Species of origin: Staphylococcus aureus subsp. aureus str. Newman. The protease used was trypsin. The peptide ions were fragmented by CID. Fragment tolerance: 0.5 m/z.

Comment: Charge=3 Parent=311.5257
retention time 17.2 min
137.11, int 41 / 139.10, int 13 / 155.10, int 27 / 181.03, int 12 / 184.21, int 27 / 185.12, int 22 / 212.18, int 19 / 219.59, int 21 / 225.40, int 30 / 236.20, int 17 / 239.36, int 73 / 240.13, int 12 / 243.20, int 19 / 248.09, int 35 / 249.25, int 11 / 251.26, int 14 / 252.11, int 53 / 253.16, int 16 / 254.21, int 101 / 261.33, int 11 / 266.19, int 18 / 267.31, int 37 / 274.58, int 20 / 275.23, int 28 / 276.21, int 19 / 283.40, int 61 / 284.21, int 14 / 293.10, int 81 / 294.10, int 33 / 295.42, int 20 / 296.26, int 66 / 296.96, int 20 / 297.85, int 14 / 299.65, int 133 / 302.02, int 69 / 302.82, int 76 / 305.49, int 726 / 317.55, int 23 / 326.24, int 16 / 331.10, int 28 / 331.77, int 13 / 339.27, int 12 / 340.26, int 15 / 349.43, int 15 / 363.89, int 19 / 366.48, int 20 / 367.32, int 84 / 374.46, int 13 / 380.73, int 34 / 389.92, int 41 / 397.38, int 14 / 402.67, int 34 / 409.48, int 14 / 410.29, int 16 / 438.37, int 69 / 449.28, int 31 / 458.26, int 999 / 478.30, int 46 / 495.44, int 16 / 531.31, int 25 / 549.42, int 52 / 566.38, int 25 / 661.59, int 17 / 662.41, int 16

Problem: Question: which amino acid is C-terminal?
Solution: The residue is lysine (K).

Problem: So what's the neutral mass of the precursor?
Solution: M = (m/z − 1.00728) × 3 = 931.555 Da.

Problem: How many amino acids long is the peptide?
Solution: Residue count: 8.

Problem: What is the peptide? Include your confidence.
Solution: QR[Label:13C(6)15N(4)]AEAIVK[Label:13C(6)15N(2)] (prob. 99%)

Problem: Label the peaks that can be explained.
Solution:
137.11 y1-H2O
155.10 y1
254.21 y2
267.31 a2
305.49 precursor-H2O^3
367.32 y3
389.92 b7^2
438.37 y4
566.38 b5